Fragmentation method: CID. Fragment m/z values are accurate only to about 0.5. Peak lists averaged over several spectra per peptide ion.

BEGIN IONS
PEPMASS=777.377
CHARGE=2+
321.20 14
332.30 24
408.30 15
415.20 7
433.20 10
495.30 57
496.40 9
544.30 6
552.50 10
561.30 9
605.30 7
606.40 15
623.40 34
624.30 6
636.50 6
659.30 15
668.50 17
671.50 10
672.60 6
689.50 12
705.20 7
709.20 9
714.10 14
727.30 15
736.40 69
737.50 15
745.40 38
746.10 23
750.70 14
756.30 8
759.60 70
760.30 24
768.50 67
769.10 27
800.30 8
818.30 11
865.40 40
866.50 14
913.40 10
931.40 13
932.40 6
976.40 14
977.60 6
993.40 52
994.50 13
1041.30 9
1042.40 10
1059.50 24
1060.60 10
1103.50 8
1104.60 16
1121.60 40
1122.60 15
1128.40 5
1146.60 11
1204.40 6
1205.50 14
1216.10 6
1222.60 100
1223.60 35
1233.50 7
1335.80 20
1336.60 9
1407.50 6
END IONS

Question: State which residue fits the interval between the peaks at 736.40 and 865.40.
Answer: That is a gap of 129.00, so it matches glutamate (E) (residue mass 129.04).

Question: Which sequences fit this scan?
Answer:
* M[+15.9949]ALTQQELQSSSSK: very strong, 99%

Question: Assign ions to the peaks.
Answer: 321.20 y3; 332.30 b3; 408.30 y4; 415.20 b4-H2O; 433.20 b4; 495.30 y5; 496.40 y5 isotope; 544.30 b5-NH3; 552.50 y10-H2O 2+; 561.30 b5; 605.30 y6-H2O; 606.40 y6-NH3; 623.40 y6; 624.30 y6 isotope; 668.50 y12 2+; 671.50 b6-H2O; 689.50 b6; 736.40 y7; 737.50 y7 isotope; 768.50 prec-H2O 2+; 800.30 b7-H2O; 818.30 b7; 865.40 y8; 866.50 y8 isotope; 913.40 b8-H2O; 931.40 b8; 932.40 b8 isotope; 993.40 y9; 994.50 y9 isotope; 1059.50 b9; 1060.60 b9 isotope; 1104.60 y10-NH3; 1121.60 y10; 1122.60 y10 isotope; 1146.60 b10; 1222.60 y11; 1223.60 y11 isotope; 1233.50 b11; 1335.80 y12